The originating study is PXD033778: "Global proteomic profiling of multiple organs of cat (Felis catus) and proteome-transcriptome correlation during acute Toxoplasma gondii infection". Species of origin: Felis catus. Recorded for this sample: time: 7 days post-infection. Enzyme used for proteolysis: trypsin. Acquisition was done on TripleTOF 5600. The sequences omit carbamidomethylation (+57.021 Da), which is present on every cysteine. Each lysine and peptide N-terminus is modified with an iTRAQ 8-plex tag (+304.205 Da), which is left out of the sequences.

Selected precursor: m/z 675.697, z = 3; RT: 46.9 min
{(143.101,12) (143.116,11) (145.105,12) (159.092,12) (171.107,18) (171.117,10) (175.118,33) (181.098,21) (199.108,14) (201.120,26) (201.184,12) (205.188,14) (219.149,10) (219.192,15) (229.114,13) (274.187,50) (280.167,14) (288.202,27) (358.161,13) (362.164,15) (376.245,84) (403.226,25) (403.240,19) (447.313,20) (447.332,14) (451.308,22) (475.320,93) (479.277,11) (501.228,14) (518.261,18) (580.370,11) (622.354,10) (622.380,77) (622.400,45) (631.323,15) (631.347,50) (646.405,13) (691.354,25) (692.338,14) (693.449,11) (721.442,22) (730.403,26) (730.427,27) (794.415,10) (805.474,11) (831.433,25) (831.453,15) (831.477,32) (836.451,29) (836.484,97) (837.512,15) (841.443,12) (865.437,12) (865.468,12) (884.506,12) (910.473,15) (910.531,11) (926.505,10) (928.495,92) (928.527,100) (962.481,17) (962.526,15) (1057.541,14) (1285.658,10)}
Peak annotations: 175.118 is y_1+ +R | 288.202 is y_2+ +L | 403.226 is y_3+ +D | 794.415 is y_6+ +VYE | 865.437 is y_7+ +A | 479.277 is b_2+ +SS | 691.354 is b_4+ +PD
Best candidate: SSPDLTGVVAVYEDLR - strong
Mods: only the fixed ones; Calculated mass: 2024.0733 Da; Bond coverage: 7 of 15; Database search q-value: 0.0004; Source protein: Target of myb1 membrane trafficking protein (TOM1, A0ABI7Z3R3); Residues: 130-145; Organism: Felis catus; Stretches of unproven order: S1-S2, P3-D4, L5-V9, V11-E13